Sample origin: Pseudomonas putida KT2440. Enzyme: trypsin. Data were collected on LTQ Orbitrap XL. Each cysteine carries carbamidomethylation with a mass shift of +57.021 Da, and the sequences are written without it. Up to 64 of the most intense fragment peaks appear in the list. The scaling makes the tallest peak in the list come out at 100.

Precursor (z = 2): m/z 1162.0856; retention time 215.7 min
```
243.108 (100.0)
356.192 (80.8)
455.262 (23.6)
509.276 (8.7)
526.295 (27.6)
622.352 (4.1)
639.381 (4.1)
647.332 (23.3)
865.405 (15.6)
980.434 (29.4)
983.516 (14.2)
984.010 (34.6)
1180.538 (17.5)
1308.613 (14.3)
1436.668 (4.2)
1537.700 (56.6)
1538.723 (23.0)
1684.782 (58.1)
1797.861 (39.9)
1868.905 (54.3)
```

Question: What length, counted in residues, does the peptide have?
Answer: The peptide is 21 residues long.

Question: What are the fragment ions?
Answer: b2 (243.108), b3 (356.192), b4 (455.262), b5-17 (509.276), b5 (526.295), b6-17 (622.352), b6 (639.381), y6 (647.332), y8 (865.405), y9 (980.434), y11 (1180.538), y12 (1308.613), y13 (1436.668), y14 (1537.700), y15 (1684.782), y16 (1797.861), y17 (1868.905)

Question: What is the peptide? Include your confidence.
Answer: NQLVALFTQQTVDSMSNVEAK (prob. 0.99)